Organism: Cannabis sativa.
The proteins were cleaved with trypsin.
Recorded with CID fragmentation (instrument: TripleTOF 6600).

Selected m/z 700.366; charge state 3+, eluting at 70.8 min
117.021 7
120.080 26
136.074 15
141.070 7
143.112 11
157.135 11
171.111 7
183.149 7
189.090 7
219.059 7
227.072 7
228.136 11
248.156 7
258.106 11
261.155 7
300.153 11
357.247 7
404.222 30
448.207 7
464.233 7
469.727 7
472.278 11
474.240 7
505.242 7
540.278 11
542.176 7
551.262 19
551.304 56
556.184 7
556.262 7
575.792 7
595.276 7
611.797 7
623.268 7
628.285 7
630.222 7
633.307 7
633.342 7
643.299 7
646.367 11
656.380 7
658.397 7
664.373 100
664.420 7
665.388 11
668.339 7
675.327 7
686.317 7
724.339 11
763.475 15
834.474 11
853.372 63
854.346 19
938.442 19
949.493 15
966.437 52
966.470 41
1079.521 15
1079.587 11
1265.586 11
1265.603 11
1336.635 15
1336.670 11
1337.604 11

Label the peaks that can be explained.
404.222 (y4) | 551.304 (y5) | 664.373 (y6) | 834.474 (y8) | 949.493 (y9) | 595.276 (b6) | 724.339 (b7) | 853.372 (b8) | 966.437 (b9) | 1079.521 (b10) | 540.278 (b10(2+)) | 575.792 (b11(2+)) | 1265.603 (b12) | 633.307 (b12(2+)) | 1336.635 (b13) | 646.367 (y6-H2O) | 157.135 (a2) | 171.111 (int. AV) | 258.106 (int. ADA) | 300.153 (int. IAD) | 120.080 (imm(F))

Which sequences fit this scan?
1. AITDHGEELIADAVLFATGR	99%

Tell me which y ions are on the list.
y4, y5, y6, y8 and y9.